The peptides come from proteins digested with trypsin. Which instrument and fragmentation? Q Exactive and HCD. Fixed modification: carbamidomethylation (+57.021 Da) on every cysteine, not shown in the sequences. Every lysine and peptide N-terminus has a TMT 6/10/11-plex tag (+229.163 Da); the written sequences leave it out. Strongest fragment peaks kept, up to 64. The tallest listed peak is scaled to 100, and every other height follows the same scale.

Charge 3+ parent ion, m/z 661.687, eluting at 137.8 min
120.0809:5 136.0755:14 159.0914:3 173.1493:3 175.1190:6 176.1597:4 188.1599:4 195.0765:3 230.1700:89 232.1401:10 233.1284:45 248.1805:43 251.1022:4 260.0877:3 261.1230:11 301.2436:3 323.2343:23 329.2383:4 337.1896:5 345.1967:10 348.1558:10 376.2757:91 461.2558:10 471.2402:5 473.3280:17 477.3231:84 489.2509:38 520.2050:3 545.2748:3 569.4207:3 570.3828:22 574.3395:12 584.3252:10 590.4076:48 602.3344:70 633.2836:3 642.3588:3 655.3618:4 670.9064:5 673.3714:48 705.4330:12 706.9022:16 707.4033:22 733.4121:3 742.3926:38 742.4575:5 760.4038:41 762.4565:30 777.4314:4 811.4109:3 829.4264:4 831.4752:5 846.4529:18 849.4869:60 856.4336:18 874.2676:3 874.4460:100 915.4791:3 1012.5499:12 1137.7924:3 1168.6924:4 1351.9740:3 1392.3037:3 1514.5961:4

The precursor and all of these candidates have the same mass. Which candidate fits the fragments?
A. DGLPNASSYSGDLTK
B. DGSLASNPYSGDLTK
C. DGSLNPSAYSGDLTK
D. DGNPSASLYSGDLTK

Option B. b and y ions that find a matching peak: 8 for A, 13 for B, 10 for C and 9 for D.

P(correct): 0.99
Annotated peaks:
* 136.0755 = immonium Y
* 230.1700 = cleaved tag
* 233.1284 = internal PY-CO
* 251.1022 = internal YS
* 260.0877 = internal SGD
* 261.1230 = internal PY
* 345.1967 = b1
* 348.1558 = internal PYS
* 376.2757 = y1
* 461.2558 = a3
* 471.2402 = b3-H2O
* 477.3231 = y2
* 489.2509 = b3
* 520.2050 = internal PYSGD
* 574.3395 = a4
* 584.3252 = b4-H2O
* 590.4076 = y3
* 602.3344 = b4
* 633.2836 = internal PYSGDL
* 655.3618 = b5-H2O
* 673.3714 = b5
* 705.4330 = y4
* 742.3926 = b6-H2O
* 760.4038 = b6
* 762.4565 = y5
* 811.4109 = y14-NH3^2+
* 831.4752 = y6-H2O
* 846.4529 = a7
* 849.4869 = y6
* 856.4336 = b7-H2O
* 874.4460 = b7
* 1012.5499 = y7